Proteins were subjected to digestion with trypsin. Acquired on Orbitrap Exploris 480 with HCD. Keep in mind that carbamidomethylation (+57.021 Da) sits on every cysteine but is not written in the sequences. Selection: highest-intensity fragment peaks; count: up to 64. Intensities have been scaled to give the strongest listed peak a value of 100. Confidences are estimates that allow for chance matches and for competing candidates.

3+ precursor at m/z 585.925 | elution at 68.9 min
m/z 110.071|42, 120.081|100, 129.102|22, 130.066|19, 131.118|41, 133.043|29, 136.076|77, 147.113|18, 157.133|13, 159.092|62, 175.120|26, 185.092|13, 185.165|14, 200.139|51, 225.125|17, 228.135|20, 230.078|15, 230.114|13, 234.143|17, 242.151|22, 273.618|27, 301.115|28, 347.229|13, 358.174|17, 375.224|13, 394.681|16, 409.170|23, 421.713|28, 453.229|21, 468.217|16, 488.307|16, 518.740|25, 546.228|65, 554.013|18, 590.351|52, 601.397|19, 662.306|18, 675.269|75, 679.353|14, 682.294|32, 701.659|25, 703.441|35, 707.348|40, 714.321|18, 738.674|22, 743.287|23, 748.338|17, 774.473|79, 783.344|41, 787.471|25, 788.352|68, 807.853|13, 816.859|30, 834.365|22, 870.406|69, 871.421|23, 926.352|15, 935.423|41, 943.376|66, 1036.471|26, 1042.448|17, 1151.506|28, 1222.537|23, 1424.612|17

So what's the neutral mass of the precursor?
With 1.00728 as the proton mass, (m/z − 1.00728) × 3 = 1754.753 Da.

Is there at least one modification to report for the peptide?
None.

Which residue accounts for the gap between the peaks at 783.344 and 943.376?
gap=160.032; residue=cysteine (C) with carbamidomethylation; residue mass=160.031

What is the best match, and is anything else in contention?
1) NINDAWVCTNDMFR | 99%

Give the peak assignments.
immonium F (120.081) | immonium C(cam) (133.043) | immonium W (159.092) | y1 (175.120) | a2 (200.139) | b2 (228.135) | NDA internal (301.115) | y3 (453.229) | y5 (682.294) | b6 (714.321) | y6 (783.344) | y7-NH3 (926.352) | y7 (943.376) | y8 (1042.448)
Likely interfering peptide: VAGHDINYLALSGVLSK, 3+, precursor 586.32. Ions: y1 (147.113) | y2 (234.143) | y3 (347.229) | y6 (590.351) | b7 (707.348) | y8 (774.473) | b8 (870.406)